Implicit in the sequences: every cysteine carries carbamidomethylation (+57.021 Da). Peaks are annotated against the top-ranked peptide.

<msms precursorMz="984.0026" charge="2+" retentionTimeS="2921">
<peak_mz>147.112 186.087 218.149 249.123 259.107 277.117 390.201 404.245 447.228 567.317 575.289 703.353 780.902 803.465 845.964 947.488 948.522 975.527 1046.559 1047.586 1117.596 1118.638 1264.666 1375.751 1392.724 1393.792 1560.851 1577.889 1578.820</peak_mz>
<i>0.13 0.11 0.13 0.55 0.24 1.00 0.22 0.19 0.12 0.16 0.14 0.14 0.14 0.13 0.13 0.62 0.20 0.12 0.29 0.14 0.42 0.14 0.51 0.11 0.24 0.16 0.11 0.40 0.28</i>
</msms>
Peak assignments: y1 +K = 147.112 | y2 +A = 218.149 | y4 +SV = 404.245 | y5 +Y = 567.317 | y9 = 947.488 | y10 +V = 1046.559 | y11 +A = 1117.596 | y12 +F = 1264.666 | y13 +Q = 1392.724 | b2 +(ac)-SF = 277.117 | b3 +I = 390.201 | b4 +G = 447.228 | b2-H2O = 259.107 | a2 = 249.123 | int GQ = 186.087
Candidates:
  (ac)-SFIGQQFAVGSHVYSVAK: 99%
Elemental formula: C91H135N23O26
Calculated monoisotopic mass: 1965.9949 Da
Error: -2.1 ppm
Explained intensity: 68%
Bond coverage: 12 of 17
Protein: Phosphoglucomutase-like protein 5 (PGM5, Q15124)
Organism: Homo sapiens
Measured neutral mass: 1965.991 Da

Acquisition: The sample analysed here came from Homo sapiens. The protein sample was treated with trypsin for digestion. Precursors were fragmented using HCD.